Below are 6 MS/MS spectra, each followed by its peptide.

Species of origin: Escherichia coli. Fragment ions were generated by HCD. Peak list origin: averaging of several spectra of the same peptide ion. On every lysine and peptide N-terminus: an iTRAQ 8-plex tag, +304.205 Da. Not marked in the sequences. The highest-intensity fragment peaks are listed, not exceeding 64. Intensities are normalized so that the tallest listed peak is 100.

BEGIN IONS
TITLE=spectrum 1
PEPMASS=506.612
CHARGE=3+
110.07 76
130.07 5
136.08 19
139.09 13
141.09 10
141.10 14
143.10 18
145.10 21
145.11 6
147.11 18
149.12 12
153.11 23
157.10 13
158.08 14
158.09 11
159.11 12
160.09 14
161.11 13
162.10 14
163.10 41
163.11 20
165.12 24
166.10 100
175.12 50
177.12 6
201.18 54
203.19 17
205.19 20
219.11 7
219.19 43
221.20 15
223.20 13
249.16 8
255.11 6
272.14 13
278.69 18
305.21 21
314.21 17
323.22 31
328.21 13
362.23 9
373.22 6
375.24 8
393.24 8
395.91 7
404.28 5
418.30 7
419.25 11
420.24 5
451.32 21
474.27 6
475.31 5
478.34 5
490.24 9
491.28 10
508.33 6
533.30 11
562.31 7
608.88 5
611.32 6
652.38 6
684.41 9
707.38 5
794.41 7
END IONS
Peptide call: GEAASNPEVIAR [good, 90%]
What each peak is:
* 175.12 = y1 +R
* 684.41 = y6
* 362.23 = b1 +G
* 491.28 = b2 +E
* 562.31 = b3 +A
* 158.09 = y1-NH3
* 305.21 = intact tag

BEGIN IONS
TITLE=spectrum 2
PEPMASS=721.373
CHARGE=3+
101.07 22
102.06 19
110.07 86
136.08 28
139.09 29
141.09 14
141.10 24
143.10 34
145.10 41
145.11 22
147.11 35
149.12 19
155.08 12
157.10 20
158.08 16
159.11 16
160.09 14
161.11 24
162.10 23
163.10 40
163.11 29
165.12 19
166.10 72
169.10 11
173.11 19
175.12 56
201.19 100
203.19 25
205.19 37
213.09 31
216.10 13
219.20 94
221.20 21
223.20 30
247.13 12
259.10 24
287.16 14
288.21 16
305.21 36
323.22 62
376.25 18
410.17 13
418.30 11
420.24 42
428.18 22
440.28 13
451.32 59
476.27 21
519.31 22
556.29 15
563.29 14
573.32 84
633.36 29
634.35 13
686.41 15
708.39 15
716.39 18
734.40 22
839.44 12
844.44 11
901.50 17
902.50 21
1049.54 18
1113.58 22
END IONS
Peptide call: DVNTVSEPDSQIPPGFR [firm, 99%]
What each peak is:
* 175.12 = y1 +R
* 476.27 = y4 +PGF
* 573.32 = y5 +P
* 287.16 = y5++
* 686.41 = y6 +I
* 901.50 = y8 +SQ
* 1113.58 = y10 +PD
* 420.24 = b1 +D
* 519.31 = b2 +V
* 633.36 = b3 +N
* 734.40 = b4 +T
* 1049.54 = b7 +VSE
* 556.29 = y5-NH3
* 716.39 = b4-H2O
* 902.50 = b6-H2O
* 428.18 = PDSQ internal
* 101.07 = Imm-Q
* 102.06 = Imm-E
* 305.21 = intact tag
* 634.35 = b3 isotope

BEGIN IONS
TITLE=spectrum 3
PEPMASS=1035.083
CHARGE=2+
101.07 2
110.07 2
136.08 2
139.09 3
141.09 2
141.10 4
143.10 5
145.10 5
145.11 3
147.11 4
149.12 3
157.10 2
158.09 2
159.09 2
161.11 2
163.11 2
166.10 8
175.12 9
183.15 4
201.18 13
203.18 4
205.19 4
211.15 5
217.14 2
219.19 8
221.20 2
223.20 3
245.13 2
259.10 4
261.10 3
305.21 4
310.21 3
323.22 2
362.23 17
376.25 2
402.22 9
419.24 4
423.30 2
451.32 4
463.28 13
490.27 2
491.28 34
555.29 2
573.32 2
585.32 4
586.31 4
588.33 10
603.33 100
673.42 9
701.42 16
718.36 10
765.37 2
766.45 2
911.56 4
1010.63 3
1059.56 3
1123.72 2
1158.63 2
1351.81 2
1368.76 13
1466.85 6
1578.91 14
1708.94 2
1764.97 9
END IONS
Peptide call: GEPIPLVLLDDPSPFR [firm, 99%]
What each peak is:
* 175.12 = y1 +R
* 419.24 = y3 +PF
* 603.33 = y5 +PS
* 718.36 = y6 +D
* 1059.56 = y9 +LLD
* 1158.63 = y10 +V
* 1368.76 = y12 +PL
* 1578.91 = y14 +PI
* 362.23 = b1 +G
* 491.28 = b2 +E
* 588.33 = b3 +P
* 701.42 = b4 +I
* 911.56 = b6 +PL
* 1010.63 = b7 +V
* 1466.85 = b11
* 158.09 = y1-NH3
* 402.22 = y3-NH3
* 585.32 = y5-H2O
* 586.31 = y5-NH3
* 463.28 = a2
* 673.42 = a4
* 183.15 = PI-CO internal
* 211.15 = PI internal
* 217.14 = PF-CO internal
* 245.13 = PF internal
* 310.21 = PLV internal
* 423.30 = IPLV internal
* 305.21 = intact tag

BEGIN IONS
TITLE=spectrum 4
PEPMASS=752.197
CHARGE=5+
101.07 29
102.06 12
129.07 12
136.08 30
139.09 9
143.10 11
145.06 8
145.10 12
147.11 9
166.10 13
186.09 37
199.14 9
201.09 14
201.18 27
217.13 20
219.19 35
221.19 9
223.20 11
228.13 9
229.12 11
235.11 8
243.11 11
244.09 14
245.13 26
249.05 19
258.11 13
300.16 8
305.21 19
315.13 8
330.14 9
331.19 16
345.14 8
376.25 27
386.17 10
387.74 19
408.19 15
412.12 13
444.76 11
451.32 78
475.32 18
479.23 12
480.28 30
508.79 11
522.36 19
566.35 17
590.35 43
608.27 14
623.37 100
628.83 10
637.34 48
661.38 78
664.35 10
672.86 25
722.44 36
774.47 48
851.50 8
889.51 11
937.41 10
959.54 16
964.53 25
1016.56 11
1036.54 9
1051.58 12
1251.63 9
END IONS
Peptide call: AVDAINAGQEAVVVLDQTPFYAESGGQVGDK [good, 90%]
What each peak is:
* 451.32 = y1 +K
* 566.35 = y2 +D
* 623.37 = y3 +G
* 722.44 = y4 +V
* 964.53 = y7 +GGQ
* 1051.58 = y8 +S
* 1251.63 = y10 +AE
* 376.25 = b1 +A
* 475.32 = b2 +V
* 590.35 = b3 +D
* 661.38 = b4 +A
* 774.47 = b5 +I
* 959.54 = b7 +NA
* 1016.56 = b8 +G
* 889.51 = y6-H2O
* 129.07 = AG internal
* 145.06 = SG internal
* 186.09 = NA internal
* 199.14 = VV internal
* 201.09 = EA internal
* 217.13 = PF-CO internal
* 228.13 = IN internal
* 229.12 = LD internal
* 235.11 = YA internal
* 243.11 = NAG internal
* 244.09 = DQ internal
* 245.13 = PF internal
* 258.11 = QE internal
* 300.16 = DAI internal
* 315.13 = GQE internal
* 330.14 = SGGQ internal
* 345.14 = DQT internal
* 386.17 = AGQE internal
* 408.19 = PFY internal
* 479.23 = PFYA internal
* 608.27 = PFYAE internal
* 101.07 = Imm-Q
* 102.06 = Imm-E
* 136.08 = Imm-Y
* 305.21 = intact tag

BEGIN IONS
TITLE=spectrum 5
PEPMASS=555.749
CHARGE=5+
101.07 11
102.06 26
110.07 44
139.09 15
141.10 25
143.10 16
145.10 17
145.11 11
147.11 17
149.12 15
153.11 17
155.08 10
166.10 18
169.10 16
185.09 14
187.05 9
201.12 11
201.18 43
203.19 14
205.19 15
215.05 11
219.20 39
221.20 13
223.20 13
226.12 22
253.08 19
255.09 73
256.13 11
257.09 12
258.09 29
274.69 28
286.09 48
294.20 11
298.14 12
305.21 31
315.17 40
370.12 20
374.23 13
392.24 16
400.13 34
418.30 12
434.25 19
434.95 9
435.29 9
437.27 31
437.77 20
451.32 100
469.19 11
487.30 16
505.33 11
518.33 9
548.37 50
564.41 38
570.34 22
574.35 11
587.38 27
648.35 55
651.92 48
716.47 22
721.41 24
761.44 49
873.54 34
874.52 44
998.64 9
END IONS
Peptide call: EVDIIVTTALIPGKPAPK [good, 90%]
What each peak is:
* 451.32 = y1 +K
* 548.37 = y2 +P
* 274.69 = y2++
* 716.47 = y4 +PA
* 651.92 = y7++ +PGK
* 434.95 = y7+++
* 434.25 = b1 +E
* 648.35 = b3 +VD
* 761.44 = b4 +I
* 874.52 = b5 +I
* 998.64 = y14-H2O++
* 505.33 = a2
* 587.38 = PGK internal
* 102.06 = Imm-E
* 305.21 = intact tag
* 435.29 = y7+++ isotope

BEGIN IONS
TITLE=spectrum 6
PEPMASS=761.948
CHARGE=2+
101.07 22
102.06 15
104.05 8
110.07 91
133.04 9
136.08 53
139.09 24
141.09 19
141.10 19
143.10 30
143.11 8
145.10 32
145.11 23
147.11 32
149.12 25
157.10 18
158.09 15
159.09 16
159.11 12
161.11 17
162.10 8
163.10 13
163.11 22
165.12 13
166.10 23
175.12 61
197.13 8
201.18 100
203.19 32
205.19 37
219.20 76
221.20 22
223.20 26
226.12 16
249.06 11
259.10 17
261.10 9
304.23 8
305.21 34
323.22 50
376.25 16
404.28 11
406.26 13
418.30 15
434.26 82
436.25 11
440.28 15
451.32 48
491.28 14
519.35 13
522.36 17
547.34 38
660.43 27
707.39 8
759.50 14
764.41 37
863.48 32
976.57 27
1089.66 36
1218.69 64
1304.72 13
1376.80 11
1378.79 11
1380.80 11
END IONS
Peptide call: ELLVGFGTQVR [firm, 99%]
What each peak is:
* 175.12 = y1 +R
* 707.39 = y6
* 764.41 = y7 +G
* 863.48 = y8 +V
* 976.57 = y9 +L
* 1089.66 = y10 +L
* 434.26 = b1 +E
* 547.34 = b2 +L
* 660.43 = b3 +L
* 759.50 = b4 +V
* 158.09 = y1-NH3
* 406.26 = a1
* 519.35 = a2
* 101.07 = Imm-Q
* 102.06 = Imm-E
* 305.21 = intact tag